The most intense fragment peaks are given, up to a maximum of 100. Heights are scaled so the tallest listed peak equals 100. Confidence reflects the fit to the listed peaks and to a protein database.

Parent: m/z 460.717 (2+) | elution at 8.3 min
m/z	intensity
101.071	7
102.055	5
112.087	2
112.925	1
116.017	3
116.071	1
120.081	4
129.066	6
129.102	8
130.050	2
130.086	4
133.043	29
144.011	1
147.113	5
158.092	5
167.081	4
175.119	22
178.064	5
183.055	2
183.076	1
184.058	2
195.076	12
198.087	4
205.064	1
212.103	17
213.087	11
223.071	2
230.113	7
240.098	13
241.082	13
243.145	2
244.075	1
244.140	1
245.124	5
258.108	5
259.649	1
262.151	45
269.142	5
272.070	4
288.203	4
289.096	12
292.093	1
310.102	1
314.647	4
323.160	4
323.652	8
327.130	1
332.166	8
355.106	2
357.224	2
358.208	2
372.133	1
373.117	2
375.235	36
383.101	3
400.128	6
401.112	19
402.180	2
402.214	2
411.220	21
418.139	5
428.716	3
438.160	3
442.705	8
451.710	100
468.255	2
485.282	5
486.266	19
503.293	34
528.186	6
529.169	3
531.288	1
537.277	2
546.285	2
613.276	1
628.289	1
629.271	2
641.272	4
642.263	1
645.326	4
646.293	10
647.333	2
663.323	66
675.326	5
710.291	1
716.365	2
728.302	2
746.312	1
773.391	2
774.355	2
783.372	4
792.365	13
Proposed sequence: QEC(+57.02)QLSR
Chance of being right: 0.99
Modifications: carbamidomethylation on C3 | Calculated mass: 919.4182 Da | Explained intensity: 73% | Bond coverage: 6 of 6 | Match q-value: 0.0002 | Protein: KN motif and ankyrin repeat domain-containing protein 2 (KANK2, Q63ZY3) | Measured neutral mass: 919.419 Da
Fragment annotation:
101.071	a1
102.055	imm E
112.087	imm R-NH3
133.043	imm C(cam)
158.092	y1-NH3
175.119	y1
230.113	a2
240.098	b2-H2O
241.082	b2-NH3
243.145	y4-H2O++
244.140	y2-H2O
245.124	y2-NH3
258.108	b2
262.151	y2
289.096	int C(+57.02)Q
323.160	y5-H2O++
323.652	y5-NH3++
332.166	y5++
357.224	y3-H2O
358.208	y3-NH3
375.235	y3
400.128	b3-H2O
401.112	b3-NH3
402.180	int C(+57.02)QL
418.139	b3
451.710	p-H2O++
485.282	y4-H2O
486.266	y4-NH3
503.293	y4
528.186	b4-H2O
529.169	b4-NH3
641.272	b5-H2O
646.293	y5-NH3
663.323	y5
728.302	b6-H2O
746.312	b6
774.355	y6-H2O
792.365	y6

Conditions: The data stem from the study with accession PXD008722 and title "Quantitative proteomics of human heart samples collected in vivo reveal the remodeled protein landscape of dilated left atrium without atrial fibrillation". Origin (species): Homo sapiens. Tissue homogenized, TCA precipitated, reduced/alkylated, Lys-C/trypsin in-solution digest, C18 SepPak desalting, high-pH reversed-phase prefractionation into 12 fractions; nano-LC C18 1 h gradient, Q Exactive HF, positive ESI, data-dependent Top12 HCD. Experimental condition: material: right atrium biopsy; clinical group: mitral valve regurgitation; fraction: 5. The proteins underwent trypsin digestion. Fragmentation method: HCD.